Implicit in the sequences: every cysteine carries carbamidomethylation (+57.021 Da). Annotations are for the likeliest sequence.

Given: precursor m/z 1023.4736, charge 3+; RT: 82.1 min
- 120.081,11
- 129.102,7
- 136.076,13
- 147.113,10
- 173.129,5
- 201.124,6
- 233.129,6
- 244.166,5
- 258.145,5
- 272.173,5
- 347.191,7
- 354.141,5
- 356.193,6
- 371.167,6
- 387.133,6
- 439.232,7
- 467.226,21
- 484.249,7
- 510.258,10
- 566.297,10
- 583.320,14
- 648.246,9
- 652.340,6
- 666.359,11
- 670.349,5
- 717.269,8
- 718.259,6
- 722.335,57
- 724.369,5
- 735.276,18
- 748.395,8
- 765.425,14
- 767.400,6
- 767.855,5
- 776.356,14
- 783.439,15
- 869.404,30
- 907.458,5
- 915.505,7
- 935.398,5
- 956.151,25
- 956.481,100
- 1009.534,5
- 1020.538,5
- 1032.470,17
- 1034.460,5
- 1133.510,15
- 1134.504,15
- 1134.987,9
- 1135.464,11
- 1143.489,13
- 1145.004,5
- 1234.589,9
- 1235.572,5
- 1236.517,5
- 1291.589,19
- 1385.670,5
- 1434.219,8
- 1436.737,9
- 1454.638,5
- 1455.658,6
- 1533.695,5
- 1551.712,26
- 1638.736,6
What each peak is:
mz,ion
147.113,y1
347.191,y3
510.258,y4
722.335,y6
869.404,y7
1032.470,y8
1133.510,y9
1291.589,y11
1454.638,y12
1551.712,y13
776.356,y13++
1638.736,y14
1143.489,y19++
371.167,b4
484.249,b5
583.320,b6
670.349,b7
783.439,b8
1009.534,b10
129.102,y1-H2O
258.145,y2-H2O
1533.695,y13-H2O
767.855,y13-NH3++
1134.504,y19-H2O++
1134.987,y19-NH3++
354.141,b4-NH3
467.226,b5-NH3
566.297,b6-NH3
652.340,b7-H2O
765.425,b8-H2O
173.129,int. SL-CO
201.124,int. SL
356.193,int. GANI
387.133,int. PEC
648.246,int. PECFN
735.276,int. PECFNS
120.081,imm(F)
136.076,imm(Y)
Top hit: QGANIVSLPECFNSPYGTTYFPDYAEK
How sure: secure
PTMs: only the fixed ones; Theoretical neutral mass: 3067.3910 Da; Mass error: +2.6 ppm; Share of listed intensity explained: 62%; Cleavages seen: 17 of 26; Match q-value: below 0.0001; Protein match: Omega-amidase NIT2 (Nit2, Q9JHW2); Species: Mus musculus; Precursor neutral mass: 3067.399 Da; Order not shown by the fragments: Q1-N4, P9-E10, C11-N13, G17-T18, P22-D23, A25-E26

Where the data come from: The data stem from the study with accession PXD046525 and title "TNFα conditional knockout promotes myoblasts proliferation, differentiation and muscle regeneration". Taxon: Mus musculus. The sample: material: primary myoblasts; genotype: floxed control (Tnf flox); time: 2 days differentiation; extract: cytoplasmic protein fraction. Proteins were digested with trypsin. Instrument = Orbitrap Exploris 480; fragmentation = HCD.